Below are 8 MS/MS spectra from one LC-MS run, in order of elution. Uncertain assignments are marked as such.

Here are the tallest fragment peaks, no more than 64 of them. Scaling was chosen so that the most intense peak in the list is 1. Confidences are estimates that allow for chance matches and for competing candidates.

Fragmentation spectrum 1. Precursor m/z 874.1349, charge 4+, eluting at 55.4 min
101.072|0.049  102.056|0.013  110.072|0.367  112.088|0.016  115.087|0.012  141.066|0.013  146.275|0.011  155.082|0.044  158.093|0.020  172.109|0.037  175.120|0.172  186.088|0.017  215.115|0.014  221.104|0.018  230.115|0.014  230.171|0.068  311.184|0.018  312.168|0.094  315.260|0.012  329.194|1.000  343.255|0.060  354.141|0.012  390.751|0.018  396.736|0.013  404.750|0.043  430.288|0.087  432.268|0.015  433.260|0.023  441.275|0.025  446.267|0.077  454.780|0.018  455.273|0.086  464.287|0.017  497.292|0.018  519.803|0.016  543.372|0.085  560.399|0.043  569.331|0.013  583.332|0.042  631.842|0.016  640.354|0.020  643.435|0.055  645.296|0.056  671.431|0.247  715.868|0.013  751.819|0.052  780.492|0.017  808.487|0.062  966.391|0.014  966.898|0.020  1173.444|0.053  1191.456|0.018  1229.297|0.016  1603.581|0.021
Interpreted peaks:
175.120  y1
329.194  y3
645.296  y7
343.255  b1
430.288  b2
543.372  b3
671.431  b4
808.487  b5
404.750  b5^2
455.273  b6^2
583.332  b8^2
640.354  b9^2
158.093  y1-17
215.115  y2-17
311.184  y3-18
312.168  y3-17
446.267  b6-18^2
631.842  b9-17^2
315.260  a1
643.435  a4
780.492  a5
155.082  int PG
186.088  int NA
230.115  int TQ
101.072  immonium Q
102.056  immonium E
110.072  immonium H
112.088  immonium R-17
230.171  cleaved tag
Best candidate: [TMT6plex]-LSLQHTQQNADGQEDGESERNS[Phospho]DGSGDPGR
Certainty: uncertain
Close rivals: [TMT6plex]-LSLQHTQQNADGQEDGES[Phospho]ERNSDGSGDPGR (uncertain)
These differ only in where the modification sits.
Protein match: Carboxyl-terminal PDZ ligand of neuronal nitric oxide synthase protein (Nos1ap, Q9D3A8)
Location: 166-195
Organism: Mus musculus

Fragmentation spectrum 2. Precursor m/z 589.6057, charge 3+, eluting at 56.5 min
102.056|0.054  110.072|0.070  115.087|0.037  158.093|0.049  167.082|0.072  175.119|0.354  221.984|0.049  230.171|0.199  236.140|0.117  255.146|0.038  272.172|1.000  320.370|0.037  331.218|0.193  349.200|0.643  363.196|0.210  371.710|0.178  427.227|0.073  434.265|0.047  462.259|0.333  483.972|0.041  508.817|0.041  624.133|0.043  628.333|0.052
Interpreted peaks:
175.119  y1
272.172  y2
331.218  b1
462.259  b2
158.093  y1-17
255.146  y2-17
628.333  b4-98
434.265  a2
102.056  immonium E
230.171  cleaved tag
Best candidate: [TMT6plex]-TMPS[Phospho]PQAETQDPR
Certainty: probable
Close rivals: -
Elemental formula: C67[13C]4H117N19[15N]O28PS
Precursor mass error: +2.5 ppm
Bonds covered: 4 of 12
Protein match: DENN domain-containing protein 1A (Dennd1a, Q8K382)
Location: 470-482
Organism: Mus musculus

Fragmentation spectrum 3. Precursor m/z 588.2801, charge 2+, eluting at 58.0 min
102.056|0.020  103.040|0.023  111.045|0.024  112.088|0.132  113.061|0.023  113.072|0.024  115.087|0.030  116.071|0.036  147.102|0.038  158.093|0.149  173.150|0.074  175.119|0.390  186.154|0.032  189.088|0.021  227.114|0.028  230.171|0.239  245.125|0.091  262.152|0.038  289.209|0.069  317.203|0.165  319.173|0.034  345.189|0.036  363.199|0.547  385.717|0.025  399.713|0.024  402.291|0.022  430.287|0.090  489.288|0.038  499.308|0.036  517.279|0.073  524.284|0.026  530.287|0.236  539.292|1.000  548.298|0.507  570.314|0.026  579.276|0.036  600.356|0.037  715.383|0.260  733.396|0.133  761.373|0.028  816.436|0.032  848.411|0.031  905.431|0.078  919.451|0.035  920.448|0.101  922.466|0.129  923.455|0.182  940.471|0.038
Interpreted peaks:
175.119  y1
262.152  y2
363.199  y3
579.276  y5
317.203  b1
430.287  b2
158.093  y1-17
245.125  y2-17
345.189  y3-18
761.373  y7-98
499.308  b3-98
600.356  b4-98
715.383  b5-98
816.436  b6-98
289.209  a1
402.291  a2
539.292  parent-98^2
189.088  int TS
112.088  immonium R-17
230.171  cleaved tag
Best candidate: [TMT6plex]-SLS[Phospho]TDTSR
Certainty: probable
Close rivals: -
Elemental formula: C41[13C]4H80N12[15N]O21P
Precursor mass error: +1.9 ppm
Bonds covered: 6 of 7
Protein match: Testis-expressed protein 2 (Tex2, Q6ZPJ0)
Location: 219-226
Organism: Mus musculus

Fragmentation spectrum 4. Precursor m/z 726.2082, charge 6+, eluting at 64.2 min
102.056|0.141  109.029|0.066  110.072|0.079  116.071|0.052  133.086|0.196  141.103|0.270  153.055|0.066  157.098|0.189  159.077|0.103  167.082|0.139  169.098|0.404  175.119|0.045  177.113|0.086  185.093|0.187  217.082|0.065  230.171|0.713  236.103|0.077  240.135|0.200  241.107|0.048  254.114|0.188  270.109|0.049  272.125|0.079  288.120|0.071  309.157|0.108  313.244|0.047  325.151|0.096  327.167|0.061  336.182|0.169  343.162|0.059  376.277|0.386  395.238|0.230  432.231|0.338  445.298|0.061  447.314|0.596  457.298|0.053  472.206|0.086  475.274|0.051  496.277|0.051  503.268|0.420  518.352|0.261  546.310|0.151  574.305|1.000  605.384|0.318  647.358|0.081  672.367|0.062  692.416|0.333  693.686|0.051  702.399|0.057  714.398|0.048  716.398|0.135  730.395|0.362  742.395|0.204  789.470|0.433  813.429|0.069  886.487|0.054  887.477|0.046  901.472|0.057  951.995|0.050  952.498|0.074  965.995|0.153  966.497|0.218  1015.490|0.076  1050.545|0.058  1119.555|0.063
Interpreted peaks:
376.277  y1
447.314  y2
518.352  y3
605.384  y4
692.416  y5
789.470  y6
395.238  y6^2
432.231  b2
503.268  b3
574.305  b4
742.395  b6
813.429  b7
1015.490  b9
730.395  b11^2
901.472  b15^2
965.995  b16^2
475.274  a3
546.310  a4
714.398  a6
141.103  int AP-28
157.098  int PS-28
159.077  int AS
167.082  int PS-18
169.098  int AP
185.093  int PS
217.082  int SE
240.135  int AAP
254.114  int PSS-18
270.109  int SAE-18
272.125  int PSS
288.120  int SAE
327.167  int PAAS
343.162  int PSSA
445.298  int SK[TMT6plex]
472.206  int PSSAE
647.358  int SDSK[TMT6plex]
102.056  immonium E
230.171  cleaved tag
966.497  b16^2 isotope
Best candidate: [TMT6plex]-SDAAPAASDSK[TMT6plex]PSSAEPAPSSK[TMT6plex]ET[Phospho]PAASEAPSSAAK[TMT6plex]
Certainty: outside chance
Close rivals: [TMT6plex]-SDAAPAASDSK[TMT6plex]PSSAEPAPSSK[TMT6plex]ETPAAS[Phospho]EAPSSAAK[TMT6plex] (outside chance); [TMT6plex]-SDAAPAASDSK[TMT6plex]PSSAEPAPS[Phospho]SK[TMT6plex]ETPAASEAPSSAAK[TMT6plex] (outside chance); [TMT6plex]-SDAAPAASDSK[TMT6plex]PSSAEPAPSS[Phospho]K[TMT6plex]ETPAASEAPSSAAK[TMT6plex] (outside chance)
These differ only in where the modification sits.
Protein match: Brain acid soluble protein 1 (Basp1, Q91XV3)
Location: 160-195
Organism: Mus musculus

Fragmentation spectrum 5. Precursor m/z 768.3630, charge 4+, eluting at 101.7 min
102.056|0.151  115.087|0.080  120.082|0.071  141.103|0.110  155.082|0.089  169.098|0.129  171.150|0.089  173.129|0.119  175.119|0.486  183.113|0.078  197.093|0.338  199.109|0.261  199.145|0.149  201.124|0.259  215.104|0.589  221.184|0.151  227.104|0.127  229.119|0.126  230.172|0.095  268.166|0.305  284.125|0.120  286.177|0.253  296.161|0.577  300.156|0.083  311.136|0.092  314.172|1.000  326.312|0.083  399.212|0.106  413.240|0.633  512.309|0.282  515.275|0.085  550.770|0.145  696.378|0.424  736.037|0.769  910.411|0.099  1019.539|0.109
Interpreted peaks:
175.119  y1
399.212  y3
696.378  y6
215.104  b2
314.172  b3
413.240  b4
512.309  b5
197.093  b2-18
296.161  b3-18
286.177  a3
141.103  int PA-28
169.098  int PA
171.150  int VV-28
173.129  int TV-28
183.113  int TV-18
199.109  int EP-28
199.145  int VV
201.124  int TV
227.104  int EP
229.119  int VE
300.156  int VEA
102.056  immonium E
Best candidate: [Acetyl]-ATVVVEATEPEPSGSIGNPAASTS[Phospho]PSLSHR
Certainty: outside chance
Close rivals: [Acetyl]-ATVVVEATEPEPSGS[Phospho]IGNPAASTSPSLSHR (outside chance); [Acetyl]-ATVVVEATEPEPS[Phospho]GSIGNPAASTSPSLSHR (outside chance); [Acetyl]-ATVVVEATEPEPSGSIGNPAAS[Phospho]TSPSLSHR (outside chance)
These differ only in where the modification sits.

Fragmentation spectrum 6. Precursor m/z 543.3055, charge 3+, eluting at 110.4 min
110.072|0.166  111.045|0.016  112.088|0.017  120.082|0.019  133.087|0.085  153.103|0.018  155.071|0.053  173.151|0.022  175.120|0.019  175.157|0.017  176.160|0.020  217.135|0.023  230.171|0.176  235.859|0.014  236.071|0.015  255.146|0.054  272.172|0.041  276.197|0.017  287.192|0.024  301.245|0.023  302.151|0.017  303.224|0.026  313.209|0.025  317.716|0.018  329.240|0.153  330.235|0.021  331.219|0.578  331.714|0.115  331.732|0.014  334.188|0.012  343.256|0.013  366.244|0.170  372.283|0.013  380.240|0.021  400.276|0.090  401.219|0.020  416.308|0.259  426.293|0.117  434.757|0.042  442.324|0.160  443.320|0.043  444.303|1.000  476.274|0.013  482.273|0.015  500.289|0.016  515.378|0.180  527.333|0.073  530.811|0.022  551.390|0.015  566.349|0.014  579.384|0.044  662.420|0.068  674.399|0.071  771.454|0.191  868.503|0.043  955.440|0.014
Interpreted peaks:
175.120  y1
272.172  y2
527.333  y5
674.399  y6
771.454  y7
868.503  y8
434.757  y8^2
329.240  b1
442.324  b2
579.384  b3
255.146  y2-17
476.274  y9-98^2
662.420  b4-98
331.714  b4-98^2
380.240  b5-98^2
530.811  b8-98^2
301.245  a1
551.390  a3
302.151  int PFG
401.219  int PFGV
500.289  int PFGVV
110.072  immonium H
112.088  immonium R-17
120.082  immonium F
230.171  cleaved tag
Best candidate: [TMT6plex]-VLHT[Phospho]PPFGVVPR
Certainty: secure
Close rivals: -
Elemental formula: C71[13C]4H120N18[15N]O19P
Precursor mass error: +5.9 ppm
Bonds covered: 9 of 11

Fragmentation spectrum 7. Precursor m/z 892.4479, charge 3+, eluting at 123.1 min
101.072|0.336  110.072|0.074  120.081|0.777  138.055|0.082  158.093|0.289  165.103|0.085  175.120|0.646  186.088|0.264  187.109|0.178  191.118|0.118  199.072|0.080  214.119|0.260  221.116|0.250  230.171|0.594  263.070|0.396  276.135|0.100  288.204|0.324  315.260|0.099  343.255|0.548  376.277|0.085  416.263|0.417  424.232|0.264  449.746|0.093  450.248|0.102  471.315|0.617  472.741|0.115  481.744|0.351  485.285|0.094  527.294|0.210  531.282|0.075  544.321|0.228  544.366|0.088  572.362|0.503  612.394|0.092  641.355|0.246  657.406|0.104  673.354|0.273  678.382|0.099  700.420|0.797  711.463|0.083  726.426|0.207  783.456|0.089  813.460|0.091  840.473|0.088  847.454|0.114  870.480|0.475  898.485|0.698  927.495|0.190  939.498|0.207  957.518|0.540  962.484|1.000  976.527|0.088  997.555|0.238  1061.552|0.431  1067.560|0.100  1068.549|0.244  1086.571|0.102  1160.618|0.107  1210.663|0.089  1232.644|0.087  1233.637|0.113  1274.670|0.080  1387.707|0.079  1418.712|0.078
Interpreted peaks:
175.120  y1
288.204  y2
416.263  y4
544.321  y5
657.406  y6
343.255  b1
471.315  b2
572.362  b3
700.420  b4
847.454  b5
962.484  b6
1061.552  b7
1160.618  b8
1274.670  b9
158.093  y1-17
527.294  y5-17
726.426  y7-98
813.460  y8-98
870.480  y9-98
957.518  y10-98
1232.644  y12-98
783.456  b5-64
898.485  b6-64
997.555  b7-64
1210.663  b9-64
315.260  a1
544.366  a3
186.088  int NA
214.119  int VN
263.070  int M[Oxidation]D
276.135  int FQ
101.072  immonium Q
120.081  immonium F
230.171  cleaved tag
1233.637  y12-98 isotope
Best candidate: [TMT6plex]-IQTQM[Oxidation]DVVNAFQSGSS[Phospho]IQGALR
Certainty: probable
Close rivals: [TMT6plex]-IQTQM[Oxidation]DVVNAFQSGS[Phospho]SIQGALR (outside chance)
These differ only in where the modification sits.
Elemental formula: C107[13C]4H185N31[15N]O40PS
Precursor mass error: +8.6 ppm
Bonds covered: 14 of 21
Protein match: ATPase, Ca++ transporting, plasma membrane 1 (Atp2b1, A0A1W2P772)
Location: 182-203
Organism: Mus musculus

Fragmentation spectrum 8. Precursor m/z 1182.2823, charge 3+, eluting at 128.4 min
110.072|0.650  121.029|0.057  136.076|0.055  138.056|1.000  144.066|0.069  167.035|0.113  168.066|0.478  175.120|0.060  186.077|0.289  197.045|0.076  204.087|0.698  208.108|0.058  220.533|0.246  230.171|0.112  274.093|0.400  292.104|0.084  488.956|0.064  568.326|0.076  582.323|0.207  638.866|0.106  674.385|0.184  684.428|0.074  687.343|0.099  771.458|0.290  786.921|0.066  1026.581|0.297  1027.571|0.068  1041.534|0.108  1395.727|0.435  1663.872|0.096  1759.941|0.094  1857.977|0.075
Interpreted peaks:
175.120  y1
687.343  y7
1041.534  y11
1395.727  y15
1759.941  y19
684.428  b4
771.458  b5
1026.581  b8
582.323  b9^2
638.866  b10^2
674.385  b11^2
110.072  immonium H
230.171  cleaved tag
Best candidate: [TMT6plex]-LNNLSPASHLASSS[Phospho]PPPGLPSGLPSGLPSGSPSR
Certainty: uncertain
Close rivals: [TMT6plex]-LNNLSPASHLASS[Phospho]SPPPGLPSGLPSGLPSGSPSR (outside chance); [TMT6plex]-LNNLSPASHLAS[Phospho]SSPPPGLPSGLPSGLPSGSPSR (outside chance)
These differ only in where the modification sits.
Protein match: SRC kinase signaling inhibitor 1 (Srcin1, Q9QWI6)
Location: 362-395
Organism: Mus musculus

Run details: Biological source: Mus musculus. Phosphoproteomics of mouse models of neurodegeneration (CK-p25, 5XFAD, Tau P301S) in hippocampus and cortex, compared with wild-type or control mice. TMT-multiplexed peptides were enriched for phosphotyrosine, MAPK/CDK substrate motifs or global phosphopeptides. Conditions of this sample: method: TMT labelled, phosphopeptide enrichment, LC-MS/MS. For digestion, trypsin was used. The peptide ions were fragmented by HCD.